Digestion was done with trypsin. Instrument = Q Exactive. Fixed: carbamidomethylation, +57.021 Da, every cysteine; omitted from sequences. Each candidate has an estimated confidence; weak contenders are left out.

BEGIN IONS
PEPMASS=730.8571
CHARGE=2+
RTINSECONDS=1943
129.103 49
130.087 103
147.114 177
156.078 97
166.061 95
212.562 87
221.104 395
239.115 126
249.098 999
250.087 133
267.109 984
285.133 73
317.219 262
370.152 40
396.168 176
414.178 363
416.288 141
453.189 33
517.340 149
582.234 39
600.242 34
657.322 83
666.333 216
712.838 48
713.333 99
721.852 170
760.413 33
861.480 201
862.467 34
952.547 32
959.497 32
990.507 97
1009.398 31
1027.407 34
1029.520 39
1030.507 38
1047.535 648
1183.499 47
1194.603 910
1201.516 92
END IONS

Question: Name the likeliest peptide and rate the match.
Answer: EHFGETNETVGLK, 99%

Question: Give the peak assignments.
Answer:
129.103	y1-H2O
130.087	y1-NH3
147.114	y1
239.115	a2
249.098	b2-H2O
267.109	b2
285.133	internal HF
317.219	y3
396.168	b3-H2O
414.178	b3
416.288	y4
453.189	b4-H2O
517.340	y5
582.234	b5-H2O
600.242	b5
657.322	y12-H2O(2+)
666.333	y12(2+)
721.852	precursor-H2O(2+)
990.507	y9
1027.407	b9-H2O
1029.520	y10-H2O
1030.507	y10-NH3
1047.535	y10
1183.499	b11-H2O
1194.603	y11
1201.516	b11

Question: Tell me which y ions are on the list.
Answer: y1, y3, y4, y5, y9, y10, y11 and y12.